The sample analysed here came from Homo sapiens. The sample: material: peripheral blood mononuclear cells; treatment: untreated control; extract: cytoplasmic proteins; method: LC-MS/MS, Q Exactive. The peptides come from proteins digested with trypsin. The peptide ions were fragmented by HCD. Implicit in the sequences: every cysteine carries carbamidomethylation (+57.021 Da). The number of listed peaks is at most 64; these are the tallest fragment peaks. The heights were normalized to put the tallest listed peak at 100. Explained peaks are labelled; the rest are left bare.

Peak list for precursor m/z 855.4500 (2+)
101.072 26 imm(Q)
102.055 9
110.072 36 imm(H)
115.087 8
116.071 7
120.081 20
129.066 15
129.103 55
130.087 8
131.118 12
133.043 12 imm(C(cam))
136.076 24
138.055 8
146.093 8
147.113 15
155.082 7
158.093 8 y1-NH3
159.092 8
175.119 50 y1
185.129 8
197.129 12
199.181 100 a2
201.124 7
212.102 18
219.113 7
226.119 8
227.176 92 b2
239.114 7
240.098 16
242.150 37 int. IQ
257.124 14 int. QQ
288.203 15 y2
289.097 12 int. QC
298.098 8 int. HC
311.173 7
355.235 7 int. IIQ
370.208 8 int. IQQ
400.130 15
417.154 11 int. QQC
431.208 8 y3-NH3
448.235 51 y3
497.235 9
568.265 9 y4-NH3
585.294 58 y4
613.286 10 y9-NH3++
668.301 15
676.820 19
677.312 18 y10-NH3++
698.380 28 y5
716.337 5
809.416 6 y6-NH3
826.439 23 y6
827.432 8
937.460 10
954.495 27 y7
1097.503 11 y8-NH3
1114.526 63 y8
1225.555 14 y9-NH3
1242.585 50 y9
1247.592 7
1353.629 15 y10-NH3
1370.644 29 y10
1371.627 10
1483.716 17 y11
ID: LIIQQCQQLHCLR
Confidence: 0.99
Theoretical neutral mass: 1708.8865 Da | Precursor error: -0.6 ppm | Protein match: Baculoviral IAP repeat-containing protein 1 (NAIP, Q13075) | Position in protein: 1254-1266 | Organism: Homo sapiens